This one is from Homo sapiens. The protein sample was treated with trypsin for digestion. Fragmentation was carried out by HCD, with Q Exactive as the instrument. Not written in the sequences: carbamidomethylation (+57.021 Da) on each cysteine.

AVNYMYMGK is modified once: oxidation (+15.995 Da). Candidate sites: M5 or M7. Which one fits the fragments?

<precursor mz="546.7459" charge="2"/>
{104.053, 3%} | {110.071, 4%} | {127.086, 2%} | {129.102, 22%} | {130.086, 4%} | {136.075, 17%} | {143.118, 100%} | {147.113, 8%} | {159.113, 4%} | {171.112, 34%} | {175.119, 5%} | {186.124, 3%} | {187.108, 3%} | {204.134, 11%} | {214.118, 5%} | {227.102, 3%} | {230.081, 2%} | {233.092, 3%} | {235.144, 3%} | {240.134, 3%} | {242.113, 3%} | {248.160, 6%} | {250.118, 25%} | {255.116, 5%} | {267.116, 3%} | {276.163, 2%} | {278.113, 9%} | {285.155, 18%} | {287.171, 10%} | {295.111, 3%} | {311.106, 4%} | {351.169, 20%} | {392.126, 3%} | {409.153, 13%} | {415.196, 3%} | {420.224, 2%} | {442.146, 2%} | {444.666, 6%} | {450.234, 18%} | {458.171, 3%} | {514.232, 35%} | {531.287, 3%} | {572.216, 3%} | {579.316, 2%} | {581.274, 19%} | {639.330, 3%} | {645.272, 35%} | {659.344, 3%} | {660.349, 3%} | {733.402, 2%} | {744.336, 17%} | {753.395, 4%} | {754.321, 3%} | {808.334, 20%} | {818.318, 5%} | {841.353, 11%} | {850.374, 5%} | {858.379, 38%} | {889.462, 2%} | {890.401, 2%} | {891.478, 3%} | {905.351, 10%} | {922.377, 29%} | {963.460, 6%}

A modification at M7 accounts for y3 at 351.169 and y4 at 514.232, whereas one at M5 does not. The site of modification is M7; the peptide is AVNYMYM(+15.99)GK.

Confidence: high
Peak identities: 143.118 is a2, 858.379 is y7-CH4SO, 645.272 is y5, 514.232 is y4, 171.112 is b2, 922.377 is y7, 250.118 is int. NY-CO, 129.102 is y1-H2O, 808.334 is y6, 351.169 is y3, 581.274 is y5-CH4SO, 450.234 is y4-CH4SO, 285.155 is b3, 136.075 is immonium Y, 744.336 is y6-CH4SO, 409.153 is int. NYM, 204.134 is y2, 287.171 is y3-CH4SO, 905.351 is y7-NH3, 278.113 is int. NY, 147.113 is y1, 214.118 is int. VN, 130.086 is y1-NH3, 311.106 is int. YM(+15.99), 295.111 is int. YM, 458.171 is int. YMY, 267.116 is int. YM-CO, 104.053 is immonium M, 187.108 is y2-NH3, 186.124 is y2-H2O, 572.216 is int. NYMY, 442.146 is int. MYM(+15.99)